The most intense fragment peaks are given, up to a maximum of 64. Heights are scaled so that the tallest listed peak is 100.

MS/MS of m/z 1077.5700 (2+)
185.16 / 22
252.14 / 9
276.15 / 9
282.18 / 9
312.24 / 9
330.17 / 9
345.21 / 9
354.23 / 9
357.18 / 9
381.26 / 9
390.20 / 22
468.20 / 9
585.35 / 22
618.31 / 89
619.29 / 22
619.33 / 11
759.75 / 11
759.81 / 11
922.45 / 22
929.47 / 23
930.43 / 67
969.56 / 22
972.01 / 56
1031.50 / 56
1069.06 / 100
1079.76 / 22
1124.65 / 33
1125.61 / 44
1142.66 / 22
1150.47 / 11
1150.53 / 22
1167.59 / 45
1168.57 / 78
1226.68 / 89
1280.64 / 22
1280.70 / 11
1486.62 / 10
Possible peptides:
- VIVSTSSSLLHTPVDLDNEK - highly likely, 90%
Modified residues: none
Elemental formula: C93H156N24O34
Calculated mass: 2153.1216 Da
Bonds covered: 4 of 19
Observed mass: 2153.125 Da
Order not fixed by the main ion series: V1-L9, L10-D15, L16-D17, E19-K20
Assigned peaks:
1069.06	p-NH3 2+
618.31	y5
185.16	a2
390.20	y3
969.56	b10-H2O
1150.53	y10-NH3
1280.64	y11
276.15	y2

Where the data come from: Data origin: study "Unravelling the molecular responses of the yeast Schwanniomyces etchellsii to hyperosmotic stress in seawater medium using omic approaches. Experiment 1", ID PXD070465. Conditions of this sample: organism: Schwanniomyces etchellsii; strain: CECT 11406; material: yeast cells. Enzyme: trypsin. Measured on TripleTOF 6600+.